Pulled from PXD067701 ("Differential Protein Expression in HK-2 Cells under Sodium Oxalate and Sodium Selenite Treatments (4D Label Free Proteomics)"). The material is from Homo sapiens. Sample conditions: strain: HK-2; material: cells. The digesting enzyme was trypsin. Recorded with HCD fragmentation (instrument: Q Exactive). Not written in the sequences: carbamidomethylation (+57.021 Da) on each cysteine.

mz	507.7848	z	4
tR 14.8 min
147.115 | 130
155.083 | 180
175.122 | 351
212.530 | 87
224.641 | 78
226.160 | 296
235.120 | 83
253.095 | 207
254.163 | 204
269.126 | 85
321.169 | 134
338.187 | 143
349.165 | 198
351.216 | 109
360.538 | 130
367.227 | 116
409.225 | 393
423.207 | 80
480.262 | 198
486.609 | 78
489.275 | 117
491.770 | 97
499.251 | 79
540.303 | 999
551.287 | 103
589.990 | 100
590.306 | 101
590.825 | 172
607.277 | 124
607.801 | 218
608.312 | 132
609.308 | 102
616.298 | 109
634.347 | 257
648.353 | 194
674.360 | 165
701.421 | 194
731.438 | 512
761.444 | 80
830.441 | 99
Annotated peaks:
175.12: y1+
409.23: y3+
731.44: y6+
491.77: y9++
540.30: y10++
360.54: y10+++
590.83: y11++
634.35: y12++
226.16: b2+
648.35: b8+
761.44: b9+
830.44: b10-H2O+
155.08: PG internal
235.12: HP internal
269.13: PGGG internal
349.17: PGGH internal
Candidates, best first:
#1 PKPGGGPGLSTPGGHPKPPHR: 90%
Modified residues: none | Precursor mass error: +14.2 ppm | Explained intensity: 57% | Bonds covered: 9 of 20 | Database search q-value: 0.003 | Taxon: Homo sapiens | Observed mass: 2027.110 Da | Cleavage: one end was not made by the enzyme | Residues the ladder does not order: P1-K2, P3-G8, G13-H15, P16-P18, P19-H20